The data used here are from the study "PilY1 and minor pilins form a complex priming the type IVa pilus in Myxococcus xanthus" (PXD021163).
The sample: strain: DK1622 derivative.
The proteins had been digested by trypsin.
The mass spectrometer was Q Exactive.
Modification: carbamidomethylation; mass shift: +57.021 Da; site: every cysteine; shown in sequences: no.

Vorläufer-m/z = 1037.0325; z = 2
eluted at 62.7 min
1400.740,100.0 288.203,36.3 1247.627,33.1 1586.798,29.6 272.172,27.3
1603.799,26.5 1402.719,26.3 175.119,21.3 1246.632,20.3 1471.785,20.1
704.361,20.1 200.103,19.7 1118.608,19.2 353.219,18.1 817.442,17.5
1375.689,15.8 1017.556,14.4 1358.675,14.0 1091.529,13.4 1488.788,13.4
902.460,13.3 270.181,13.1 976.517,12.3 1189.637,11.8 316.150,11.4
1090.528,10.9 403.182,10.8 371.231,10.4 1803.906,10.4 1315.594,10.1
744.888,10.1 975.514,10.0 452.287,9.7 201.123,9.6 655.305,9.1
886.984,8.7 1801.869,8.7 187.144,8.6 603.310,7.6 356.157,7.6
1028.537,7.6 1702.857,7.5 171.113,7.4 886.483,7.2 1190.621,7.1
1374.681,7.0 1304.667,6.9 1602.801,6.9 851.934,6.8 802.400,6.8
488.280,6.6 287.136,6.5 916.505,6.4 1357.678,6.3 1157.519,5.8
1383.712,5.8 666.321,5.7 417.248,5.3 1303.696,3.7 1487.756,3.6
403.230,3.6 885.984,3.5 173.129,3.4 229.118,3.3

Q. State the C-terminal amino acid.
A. The residue is arginine (R).

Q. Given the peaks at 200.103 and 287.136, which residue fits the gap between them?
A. Spacing 87.033 -> serine (S), residue mass 87.032.

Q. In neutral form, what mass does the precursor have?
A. Take the m/z, subtract 1.00728, multiply what remains by 2, and you get 2072.050 Da.

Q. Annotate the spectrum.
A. 175.119 [y(1) +R]; 288.203 [y(2) +I]; 403.230 [y(3) +D]; 603.310 [y(5) +AE]; 704.361 [y(6) +T]; 817.442 [y(7) +I]; 916.505 [y(8) +V]; 1017.556 [y(9) +T]; 1118.608 [y(10) +T]; 1189.637 [y(11) +A]; 1303.696 [y(12) +N]; 1400.740 [y(13) +P]; 1471.785 [y(14) +A]; 1586.798 [y(15) +D]; 200.103 [b(2) +AQ]; 287.136 [b(3) +S]; 1383.712 [y(13)-NH3]; 356.157 [b(4)-H2O]; 655.305 [b(7)-H2O]; 173.129 [int SL-CO]; 201.123 [int SL]; 229.118 [int LD]; 316.150 [int SLD]; 403.182 [int SSLD]

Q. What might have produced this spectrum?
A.
* AQSSLDAPNATTVITAEDIR	99%